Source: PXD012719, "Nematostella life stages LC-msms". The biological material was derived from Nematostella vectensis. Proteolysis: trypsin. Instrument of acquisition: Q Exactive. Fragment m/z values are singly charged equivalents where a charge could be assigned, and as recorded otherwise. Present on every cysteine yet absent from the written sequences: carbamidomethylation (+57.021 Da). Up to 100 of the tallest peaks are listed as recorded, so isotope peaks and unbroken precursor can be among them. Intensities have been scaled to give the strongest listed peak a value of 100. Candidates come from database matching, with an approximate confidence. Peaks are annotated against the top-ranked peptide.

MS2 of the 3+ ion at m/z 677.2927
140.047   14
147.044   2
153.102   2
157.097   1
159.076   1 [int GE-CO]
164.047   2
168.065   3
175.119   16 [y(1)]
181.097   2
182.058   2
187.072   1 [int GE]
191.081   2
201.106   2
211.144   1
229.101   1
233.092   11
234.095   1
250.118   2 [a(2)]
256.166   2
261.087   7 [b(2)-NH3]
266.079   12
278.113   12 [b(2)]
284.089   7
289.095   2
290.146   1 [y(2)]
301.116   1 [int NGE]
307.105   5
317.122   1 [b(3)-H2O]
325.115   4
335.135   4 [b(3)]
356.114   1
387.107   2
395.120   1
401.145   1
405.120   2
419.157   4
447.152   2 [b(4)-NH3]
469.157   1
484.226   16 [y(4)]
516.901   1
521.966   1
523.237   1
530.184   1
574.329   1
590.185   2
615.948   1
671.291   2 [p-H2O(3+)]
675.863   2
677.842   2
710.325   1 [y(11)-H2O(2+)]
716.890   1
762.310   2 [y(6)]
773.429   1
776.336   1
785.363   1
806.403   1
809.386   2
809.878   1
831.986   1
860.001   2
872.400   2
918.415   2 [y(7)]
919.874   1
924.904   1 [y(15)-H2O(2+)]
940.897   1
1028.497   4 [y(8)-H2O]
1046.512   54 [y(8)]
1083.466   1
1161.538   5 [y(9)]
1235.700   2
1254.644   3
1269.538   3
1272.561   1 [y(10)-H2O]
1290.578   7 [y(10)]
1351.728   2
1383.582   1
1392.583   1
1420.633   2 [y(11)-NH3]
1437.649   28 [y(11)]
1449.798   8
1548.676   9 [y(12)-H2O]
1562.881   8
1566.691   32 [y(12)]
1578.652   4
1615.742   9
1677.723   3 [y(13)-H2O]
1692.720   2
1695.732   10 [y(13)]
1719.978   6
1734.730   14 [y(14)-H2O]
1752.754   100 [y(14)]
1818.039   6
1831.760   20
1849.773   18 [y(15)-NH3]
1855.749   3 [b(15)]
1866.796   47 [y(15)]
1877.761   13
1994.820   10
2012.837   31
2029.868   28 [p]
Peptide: YNGEEFEDKRYDGHDR
Assignment confidence: 0.99
Mods: none; Monoisotopic mass: 2028.8562 Da; Mass error: +0.0 ppm; Matched intensity: 64%; From protein: glutathione transferase (NEMVEDRAFT_v1g184426, A7S183); Organism: Nematostella vectensis; Observed mass: 2028.856 Da; Residues whose order the peaks leave open: Y11-D12, G13-H14